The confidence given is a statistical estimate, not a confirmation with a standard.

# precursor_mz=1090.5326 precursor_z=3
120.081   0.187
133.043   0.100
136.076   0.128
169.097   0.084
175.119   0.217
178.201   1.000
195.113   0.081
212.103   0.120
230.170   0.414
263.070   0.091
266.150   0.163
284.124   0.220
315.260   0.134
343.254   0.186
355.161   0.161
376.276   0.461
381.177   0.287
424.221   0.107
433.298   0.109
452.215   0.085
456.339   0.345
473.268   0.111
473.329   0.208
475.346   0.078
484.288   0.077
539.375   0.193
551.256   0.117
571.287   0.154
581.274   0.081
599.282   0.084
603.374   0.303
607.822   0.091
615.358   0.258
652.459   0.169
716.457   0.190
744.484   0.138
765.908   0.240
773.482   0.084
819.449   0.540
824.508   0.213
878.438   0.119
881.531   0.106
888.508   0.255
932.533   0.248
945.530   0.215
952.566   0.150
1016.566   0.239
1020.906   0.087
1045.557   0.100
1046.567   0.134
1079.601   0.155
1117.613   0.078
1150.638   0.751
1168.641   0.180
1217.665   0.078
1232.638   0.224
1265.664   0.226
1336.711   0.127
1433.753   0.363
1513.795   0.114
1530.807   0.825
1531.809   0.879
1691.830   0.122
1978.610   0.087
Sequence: [+229.1629]-IIM[+15.9949]IGDGATDM[+15.9949]EAC[+57.0215]PPADAFIGFGGNVIR
Chance of being right: 99%
Modified residues: a TMT 6/10/11-plex tag on the N-terminus, oxidation on M3, oxidation on M11 and carbamidomethylation on C14; Bond coverage: 20 of 28; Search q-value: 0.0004; Protein match: Phosphoserine phosphatase (Psph, Q99LS3); Precursor neutral mass: 3268.576 Da; Residues whose order the peaks leave open: M11-C14, G22-F23, G24-I28
Fragment matches: immonium F 120.08, immonium C(cam) 133.04, int. PA 169.10, y1 175.12, int. PP 195.11, intact tag 230.17, int. DM[+15.9949] 263.07, int. PPA 266.15, int. PAD 284.12, a1 315.26, b1 343.25, int. PADA 355.16, int. PPAD 381.18, int. PPADA 452.22, b2 456.34, y4-NH3 484.29, b3-CH4SO 539.38, int. PPADAF 599.28, b3 603.37, y6 615.36, b4-CH4SO 652.46, b4 716.46, y15 2+ 765.91, b5 773.48, y8 819.45, b6-CH4SO 824.51, b7-CH4SO 881.53, b6 888.51, y9 932.53, b7 945.53, b8-CH4SO 952.57, b8 1016.57, y10 1079.60, b9 1117.61, y11 1150.64, b10-CH4SO 1168.64, b10 1232.64, y12 1265.66, y13 1336.71, y14 1433.75, y15-NH3 1513.80, y15 1530.81, y15 M+1 1531.81

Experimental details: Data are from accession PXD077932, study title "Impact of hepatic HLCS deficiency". The specimen is from Mus musculus. Proteins were proteolysed with trypsin. Spectra were acquired by HCD fragmentation; the instrument was Orbitrap Fusion Lumos.